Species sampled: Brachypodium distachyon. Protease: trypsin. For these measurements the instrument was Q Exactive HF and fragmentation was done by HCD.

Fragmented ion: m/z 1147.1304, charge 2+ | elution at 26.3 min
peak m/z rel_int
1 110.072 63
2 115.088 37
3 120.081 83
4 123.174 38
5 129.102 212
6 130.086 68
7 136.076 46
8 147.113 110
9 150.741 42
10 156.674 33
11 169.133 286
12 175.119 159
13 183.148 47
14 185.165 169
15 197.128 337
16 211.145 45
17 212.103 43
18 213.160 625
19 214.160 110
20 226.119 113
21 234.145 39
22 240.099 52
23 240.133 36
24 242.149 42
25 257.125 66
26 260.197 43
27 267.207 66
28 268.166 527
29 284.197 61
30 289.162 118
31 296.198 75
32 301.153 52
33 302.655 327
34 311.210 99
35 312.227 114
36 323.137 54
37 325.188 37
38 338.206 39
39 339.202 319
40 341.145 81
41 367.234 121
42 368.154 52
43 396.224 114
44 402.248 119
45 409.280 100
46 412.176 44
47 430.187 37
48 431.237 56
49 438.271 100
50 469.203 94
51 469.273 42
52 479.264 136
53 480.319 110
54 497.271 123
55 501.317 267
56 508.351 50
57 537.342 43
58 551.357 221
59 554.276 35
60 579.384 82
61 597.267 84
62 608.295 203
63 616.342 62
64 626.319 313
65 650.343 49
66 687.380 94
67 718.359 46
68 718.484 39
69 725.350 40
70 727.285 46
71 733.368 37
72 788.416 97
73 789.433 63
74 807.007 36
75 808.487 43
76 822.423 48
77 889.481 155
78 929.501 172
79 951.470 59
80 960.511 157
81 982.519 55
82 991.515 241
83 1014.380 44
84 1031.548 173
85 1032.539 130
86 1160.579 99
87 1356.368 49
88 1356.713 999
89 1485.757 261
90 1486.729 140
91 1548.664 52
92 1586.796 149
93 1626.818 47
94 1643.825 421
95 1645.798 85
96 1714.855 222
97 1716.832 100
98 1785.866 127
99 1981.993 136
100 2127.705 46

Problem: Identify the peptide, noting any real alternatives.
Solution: VLVPVAAGTEPVEAATTADVLNR - firm, 99%

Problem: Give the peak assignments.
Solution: 1356.713 is y13 | 213.160 is b2 | 268.166 is int PVA | 1643.825 is y16 | 197.128 is int VP | 339.202 is int PVAA | 169.133 is int VP-CO | 501.317 is y4 | 1485.757 is y14 | 991.515 is y20(2+) | 1714.855 is y17 | 1031.548 is y10 | 185.165 is a2 | 175.119 is y1 | 960.511 is y9 | 889.481 is y8 | 1586.796 is y15 | 1981.993 is y20 | 1032.539 is y21-NH3(2+) | 1785.866 is y18 | 497.271 is int PVAAGT | 367.234 is int VPVA | 402.248 is y3 | 289.162 is y2 | 396.224 is int PVAAG | 312.227 is b3 | 409.280 is b4 | 1160.579 is y11 | 788.416 is y7 | 687.380 is y6 | 579.384 is b6 | 296.198 is int VPV | 616.342 is y5 | 982.519 is y20-H2O(2+) | 301.153 is int AAGT | 508.351 is b5 | 822.423 is y16(2+) | 1626.818 is y16-NH3 | 808.487 is b9 | 242.149 is int VAA